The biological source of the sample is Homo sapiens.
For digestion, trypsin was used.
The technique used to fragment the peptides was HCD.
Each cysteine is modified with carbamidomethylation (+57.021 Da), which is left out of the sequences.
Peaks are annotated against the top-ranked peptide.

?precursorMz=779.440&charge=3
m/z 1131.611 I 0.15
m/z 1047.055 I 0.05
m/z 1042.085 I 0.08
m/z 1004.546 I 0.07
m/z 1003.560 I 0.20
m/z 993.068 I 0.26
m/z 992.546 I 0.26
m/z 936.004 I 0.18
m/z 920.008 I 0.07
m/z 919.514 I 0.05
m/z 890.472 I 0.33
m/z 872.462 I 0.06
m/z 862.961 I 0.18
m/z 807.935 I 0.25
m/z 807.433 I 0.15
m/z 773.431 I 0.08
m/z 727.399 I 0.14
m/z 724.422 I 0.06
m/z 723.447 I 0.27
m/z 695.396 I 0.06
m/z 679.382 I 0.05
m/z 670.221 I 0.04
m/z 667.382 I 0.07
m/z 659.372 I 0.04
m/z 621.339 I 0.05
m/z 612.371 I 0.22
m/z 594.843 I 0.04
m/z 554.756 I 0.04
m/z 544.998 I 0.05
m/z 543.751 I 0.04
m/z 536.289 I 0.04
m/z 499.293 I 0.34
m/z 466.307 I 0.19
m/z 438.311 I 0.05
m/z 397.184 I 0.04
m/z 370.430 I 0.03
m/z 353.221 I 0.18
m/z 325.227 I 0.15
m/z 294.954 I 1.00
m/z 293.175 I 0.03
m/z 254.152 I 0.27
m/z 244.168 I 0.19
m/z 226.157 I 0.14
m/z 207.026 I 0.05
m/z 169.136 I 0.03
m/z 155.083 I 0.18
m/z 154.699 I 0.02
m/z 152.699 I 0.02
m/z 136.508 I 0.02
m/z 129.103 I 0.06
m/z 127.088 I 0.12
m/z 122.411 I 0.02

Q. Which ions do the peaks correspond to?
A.
244.168  y2
499.293  y5
612.371  y6
727.399  y7
890.472  y8
1003.560  y9
1131.611  y10
807.433  y14++
936.004  y16++
992.546  y17++
1042.085  y18++
155.083  b2
254.152  b3
353.221  b4
466.307  b5
723.447  b7
667.382  b12++
862.961  b15++
919.514  b16++
129.103  y1-H2O
872.462  y8-H2O
621.339  y11-H2O++
594.843  b11-NH3++
127.088  a2
226.157  a3
325.227  a4
438.311  a5
773.431  parent-H2O+++
807.935  y14++ isotope
920.008  b16++ isotope

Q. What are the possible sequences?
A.
- GPVVLKEPEKQQLYDIPASPK (prob. 0.99)